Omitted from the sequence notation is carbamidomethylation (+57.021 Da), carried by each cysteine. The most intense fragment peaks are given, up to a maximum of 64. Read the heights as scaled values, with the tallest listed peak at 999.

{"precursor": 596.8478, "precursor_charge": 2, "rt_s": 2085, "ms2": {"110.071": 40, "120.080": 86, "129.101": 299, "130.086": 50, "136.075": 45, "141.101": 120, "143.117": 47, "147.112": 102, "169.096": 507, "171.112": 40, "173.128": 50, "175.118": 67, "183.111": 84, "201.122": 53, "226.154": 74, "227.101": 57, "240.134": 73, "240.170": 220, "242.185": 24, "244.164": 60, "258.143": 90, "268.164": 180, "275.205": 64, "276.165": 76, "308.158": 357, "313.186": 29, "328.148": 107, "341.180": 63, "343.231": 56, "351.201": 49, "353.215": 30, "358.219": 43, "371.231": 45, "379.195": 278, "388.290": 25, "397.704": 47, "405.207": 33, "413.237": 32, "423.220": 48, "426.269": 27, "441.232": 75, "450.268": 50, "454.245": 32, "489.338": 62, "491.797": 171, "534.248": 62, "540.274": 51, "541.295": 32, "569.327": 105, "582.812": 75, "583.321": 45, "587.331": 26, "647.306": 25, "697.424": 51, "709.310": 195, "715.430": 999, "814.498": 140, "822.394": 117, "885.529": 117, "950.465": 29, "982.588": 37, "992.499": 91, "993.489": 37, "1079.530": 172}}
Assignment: (-18.01)-EVPAVPETLKK [0.75]
Observed mass: 1191.681 Da
Fragment matches:
  129.101 y1-H2O
  130.086 y1-NH3
  147.112 y1
  183.111 a2
  268.164 VPA internal
  275.205 y2
  308.158 b3
  328.148 PET internal
  343.231 TLK internal
  351.201 a4
  358.219 y6²⁺
  379.195 b4
  388.290 y3
  441.232 PETL internal
  489.338 y4
  491.797 y9²⁺
  569.327 PETLK internal
  697.424 y6-H2O
  715.430 y6
  814.498 y7
  885.529 y8
  982.588 y9

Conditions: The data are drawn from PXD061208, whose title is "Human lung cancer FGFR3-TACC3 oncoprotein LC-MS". Species of origin: Homo sapiens. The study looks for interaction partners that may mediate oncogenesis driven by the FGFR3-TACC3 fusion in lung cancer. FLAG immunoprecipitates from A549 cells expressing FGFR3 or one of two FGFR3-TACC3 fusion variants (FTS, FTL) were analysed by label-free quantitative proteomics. Digested with trypsin. Note that the data were acquired on Orbitrap Exploris 480 with HCD fragmentation.